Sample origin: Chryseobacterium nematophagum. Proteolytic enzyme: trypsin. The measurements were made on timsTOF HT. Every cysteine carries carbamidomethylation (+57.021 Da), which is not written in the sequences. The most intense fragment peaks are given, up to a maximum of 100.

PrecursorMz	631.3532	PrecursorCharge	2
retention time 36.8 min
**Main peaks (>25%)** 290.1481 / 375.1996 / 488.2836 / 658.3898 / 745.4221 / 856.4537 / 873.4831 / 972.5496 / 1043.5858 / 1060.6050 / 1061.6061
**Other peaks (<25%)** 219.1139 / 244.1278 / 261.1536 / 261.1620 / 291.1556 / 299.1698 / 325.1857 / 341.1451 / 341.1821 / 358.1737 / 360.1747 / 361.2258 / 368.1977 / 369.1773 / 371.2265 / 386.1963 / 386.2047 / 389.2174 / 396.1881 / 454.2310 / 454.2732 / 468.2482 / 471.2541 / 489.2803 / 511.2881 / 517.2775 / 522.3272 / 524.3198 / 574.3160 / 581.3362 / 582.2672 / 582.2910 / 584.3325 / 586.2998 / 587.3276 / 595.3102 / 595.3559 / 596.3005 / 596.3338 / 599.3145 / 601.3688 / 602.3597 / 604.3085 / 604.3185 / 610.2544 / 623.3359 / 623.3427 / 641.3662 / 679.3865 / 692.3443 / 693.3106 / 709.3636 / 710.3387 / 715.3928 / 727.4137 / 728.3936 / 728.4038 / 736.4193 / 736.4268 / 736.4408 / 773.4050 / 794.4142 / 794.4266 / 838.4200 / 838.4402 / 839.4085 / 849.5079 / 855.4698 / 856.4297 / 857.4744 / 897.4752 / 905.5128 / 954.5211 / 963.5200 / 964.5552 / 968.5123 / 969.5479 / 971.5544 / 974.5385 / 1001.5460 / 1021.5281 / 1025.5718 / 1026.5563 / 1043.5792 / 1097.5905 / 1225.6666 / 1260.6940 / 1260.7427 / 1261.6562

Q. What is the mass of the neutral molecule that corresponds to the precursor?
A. First m/z − 1.00728, then × 2: 1260.692 Da.

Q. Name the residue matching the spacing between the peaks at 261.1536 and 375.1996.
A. gap=114.0460; residue=asparagine (N); residue mass=114.0429

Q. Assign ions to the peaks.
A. 261.1536 = y2, 375.1996 = y3, 488.2836 = y4, 601.3688 = y5, 658.3898 = y6, 745.4221 = y7, 873.4831 = y8, 972.5496 = y9, 1043.5858 = y10, 219.1139 = b2, 290.1481 = b3, 389.2174 = b4, 517.2775 = b5, 604.3085 = b6, 1001.5460 = b10, 244.1278 = y2-17, 358.1737 = y3-17, 471.2541 = y4-17, 641.3662 = y6-17, 727.4137 = y7-18, 728.3936 = y7-17, 855.4698 = y8-18, 856.4537 = y8-17, 1025.5718 = y10-18, 1026.5563 = y10-17, 586.2998 = b6-18, 361.2258 = a4, 489.2803 = a5, 299.1698 = internal AVQ, 386.2047 = internal AVQS

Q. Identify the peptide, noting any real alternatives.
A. AFAVQSGLLNNK 0.99
Another precursor seems to contribute: AKPNLIFESIK/2 at m/z 630.38, with 524.3198 = b5, 623.3427 = y5, 736.4268 = y6, 849.5079 = y7, 1060.6050 = y9